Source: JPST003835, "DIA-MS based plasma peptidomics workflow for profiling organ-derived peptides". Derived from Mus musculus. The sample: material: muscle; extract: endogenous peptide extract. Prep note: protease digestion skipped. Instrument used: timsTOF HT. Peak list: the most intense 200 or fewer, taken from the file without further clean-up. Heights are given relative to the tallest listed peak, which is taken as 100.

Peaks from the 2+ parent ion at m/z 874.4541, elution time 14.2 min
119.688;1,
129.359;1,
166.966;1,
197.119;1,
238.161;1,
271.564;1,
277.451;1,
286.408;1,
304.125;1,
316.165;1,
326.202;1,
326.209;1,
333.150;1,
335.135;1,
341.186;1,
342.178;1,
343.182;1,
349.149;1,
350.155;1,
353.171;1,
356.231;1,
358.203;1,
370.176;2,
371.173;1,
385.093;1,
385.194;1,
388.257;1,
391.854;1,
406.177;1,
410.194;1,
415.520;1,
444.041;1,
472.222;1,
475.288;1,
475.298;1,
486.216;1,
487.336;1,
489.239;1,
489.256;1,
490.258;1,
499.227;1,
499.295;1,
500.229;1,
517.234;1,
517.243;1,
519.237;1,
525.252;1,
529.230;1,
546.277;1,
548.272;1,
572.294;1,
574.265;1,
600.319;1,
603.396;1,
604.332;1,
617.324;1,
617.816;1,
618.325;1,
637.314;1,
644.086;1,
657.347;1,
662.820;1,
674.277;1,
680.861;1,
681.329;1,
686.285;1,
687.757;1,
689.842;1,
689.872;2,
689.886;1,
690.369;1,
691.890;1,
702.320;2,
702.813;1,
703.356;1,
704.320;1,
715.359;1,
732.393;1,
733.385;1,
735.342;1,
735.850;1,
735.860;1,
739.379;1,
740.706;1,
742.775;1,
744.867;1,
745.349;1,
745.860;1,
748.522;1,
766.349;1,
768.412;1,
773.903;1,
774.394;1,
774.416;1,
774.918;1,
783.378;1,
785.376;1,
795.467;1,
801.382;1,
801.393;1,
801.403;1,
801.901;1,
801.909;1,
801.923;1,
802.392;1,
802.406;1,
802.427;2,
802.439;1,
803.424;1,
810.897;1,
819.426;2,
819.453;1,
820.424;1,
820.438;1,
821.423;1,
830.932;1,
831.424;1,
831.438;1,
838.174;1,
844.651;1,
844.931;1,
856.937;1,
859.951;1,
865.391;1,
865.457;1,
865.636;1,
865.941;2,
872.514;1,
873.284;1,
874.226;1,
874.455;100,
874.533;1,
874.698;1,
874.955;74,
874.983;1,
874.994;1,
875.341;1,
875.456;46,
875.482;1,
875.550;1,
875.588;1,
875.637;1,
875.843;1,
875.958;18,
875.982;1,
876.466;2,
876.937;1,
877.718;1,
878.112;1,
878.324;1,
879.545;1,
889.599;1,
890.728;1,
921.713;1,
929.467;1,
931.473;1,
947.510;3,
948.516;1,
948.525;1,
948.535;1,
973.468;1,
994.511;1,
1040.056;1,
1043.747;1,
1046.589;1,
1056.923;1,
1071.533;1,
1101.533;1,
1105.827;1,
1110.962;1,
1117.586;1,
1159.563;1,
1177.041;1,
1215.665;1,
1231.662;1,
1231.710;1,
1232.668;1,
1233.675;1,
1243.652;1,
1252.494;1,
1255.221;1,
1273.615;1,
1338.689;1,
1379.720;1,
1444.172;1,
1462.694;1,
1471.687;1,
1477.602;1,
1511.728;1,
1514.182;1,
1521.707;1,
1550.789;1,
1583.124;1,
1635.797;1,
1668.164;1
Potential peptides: {"SGGPAFGQVKSQESQIK": "almost certain, 99%"}
Mods: none | Mass error: +2.0 ppm | Bond coverage: 14 of 16
Explained peaks:
| m/z | ion |
|---|---|
| 316.165 | internal-PAF |
| 342.178 | a5 |
| 356.231 | internal-QVK |
| 370.176 | b5 |
| 388.257 | y3 |
| 475.288 | y4 |
| 499.227 | b6-18 |
| 500.229 | b6-18 M+1 |
| 517.243 | b6 |
| 574.265 | b7 |
| 600.319 | internal-PAFGQV |
| 604.332 | y5 |
| 637.314 | b13^2+ |
| 680.861 | y12-18^2+ |
| 689.872 | y12^2+ |
| 690.369 | y12^2+ M+1 |
| 702.320 | b8 |
| 715.359 | y6-17 |
| 732.393 | y6 |
| 735.850 | b15-18^2+ |
| 744.867 | b15^2+ |
| 783.378 | b9-18 |
| 801.393 | b9 |
| 801.403 | b16^2+ |
| 801.901 | b16^2+ M+1 |
| 801.909 | b16^2+ M+1 |
| 802.406 | b16^2+ M+2 |
| 802.427 | y15^2+ |
| 819.426 | y7 |
| 820.424 | y7 M+1 |
| 821.423 | y7 M+2 |
| 830.932 | y16^2+ |
| 831.438 | y16^2+ M+1 |
| 865.457 | precursor-18^2+ |
| 865.941 | precursor-17^2+ |
| 874.455 | precursor^2+ |
| 874.955 | precursor^2+ M+1 |
| 947.510 | y8 |
| 948.516 | y8 M+1 |
| 1046.589 | y9 |
| 1231.662 | y11 |
| 1232.668 | y11 M+1 |
| 1233.675 | y11 M+2 |
| 1273.615 | b13 |
| 1471.687 | b15-17 |